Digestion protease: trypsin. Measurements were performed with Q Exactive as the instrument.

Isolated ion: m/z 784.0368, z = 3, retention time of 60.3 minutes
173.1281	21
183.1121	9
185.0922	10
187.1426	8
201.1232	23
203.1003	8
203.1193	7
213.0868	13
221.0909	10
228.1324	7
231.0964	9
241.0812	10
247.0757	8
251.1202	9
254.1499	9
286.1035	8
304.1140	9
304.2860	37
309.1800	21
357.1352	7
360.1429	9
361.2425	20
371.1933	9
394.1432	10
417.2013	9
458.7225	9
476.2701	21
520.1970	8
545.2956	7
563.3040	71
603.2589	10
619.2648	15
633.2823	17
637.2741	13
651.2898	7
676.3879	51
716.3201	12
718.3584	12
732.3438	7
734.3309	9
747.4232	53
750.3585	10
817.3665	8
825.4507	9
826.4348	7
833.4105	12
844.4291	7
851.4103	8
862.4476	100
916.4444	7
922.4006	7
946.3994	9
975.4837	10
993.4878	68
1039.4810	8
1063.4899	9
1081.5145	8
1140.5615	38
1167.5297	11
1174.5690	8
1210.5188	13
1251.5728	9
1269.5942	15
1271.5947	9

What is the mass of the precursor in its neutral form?
2349.089 Da = 3 × (m/z − 1.00728).

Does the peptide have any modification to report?
No reportable modification.

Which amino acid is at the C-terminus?
K (lysine).

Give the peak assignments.
y8 = 862.4476, y5 = 563.3040, y9 = 993.4878, y7 = 747.4232, y6 = 676.3879, y10 = 1140.5615, b2 = 201.1232, a2 = 173.1281, y4 = 476.2701, y3 = 361.2425, y11 = 1269.5942, b6-H2O = 619.2648, b6 = 637.2741, TE-H2O internal = 213.0868, b8-H2O = 833.4105, TT-H2O internal = 185.0922, FMD internal = 394.1432, y9-H2O = 975.4837, b7 = 750.3585, b3-H2O = 254.1499, TE internal = 231.0964, y11-H2O = 1251.5728, b10-H2O = 1063.4899, b2-H2O = 183.1121, SDT internal = 304.1140, MD internal = 247.0757, b8 = 851.4103, b10 = 1081.5145, TT internal = 203.1003, SDT-H2O internal = 286.1035, y8-H2O = 844.4291, b7-H2O = 732.3438, y5-H2O = 545.2956

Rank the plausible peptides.
* VTASDYLTTEEFMDAISDTLK: very high

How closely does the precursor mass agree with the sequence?
m/z (calc) = 784.0384; error = -2.0 ppm.

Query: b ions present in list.
b2, b6, b7, b8 and b10.